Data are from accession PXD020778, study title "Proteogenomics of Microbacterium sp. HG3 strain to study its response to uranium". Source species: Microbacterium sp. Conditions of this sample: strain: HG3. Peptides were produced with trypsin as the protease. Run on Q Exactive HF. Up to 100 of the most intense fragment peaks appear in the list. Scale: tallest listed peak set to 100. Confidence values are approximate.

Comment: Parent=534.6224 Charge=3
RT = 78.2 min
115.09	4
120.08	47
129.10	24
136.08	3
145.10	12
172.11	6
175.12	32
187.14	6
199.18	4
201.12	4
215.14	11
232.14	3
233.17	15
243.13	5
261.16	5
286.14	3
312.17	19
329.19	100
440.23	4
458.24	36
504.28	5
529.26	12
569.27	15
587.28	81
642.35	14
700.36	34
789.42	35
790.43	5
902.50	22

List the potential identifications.
FLKDVADLLEEPGR
Posterior probability: 0.85
Alternatives: FLKDVADILEEPGR - 0.10
The sequence fits with Ile and with Leu.

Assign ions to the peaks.
120.08 (imm(F)), 175.12 (y1), 215.14 (internal LE-CO), 232.14 (y2), 233.17 (a2), 243.13 (internal LE), 261.16 (b2), 312.17 (y3-NH3), 329.19 (y3), 440.23 (y4-H2O), 458.24 (y4), 504.28 (b4), 569.27 (y5-H2O), 587.28 (y5), 700.36 (y6), 789.42 (b7), 902.50 (b8)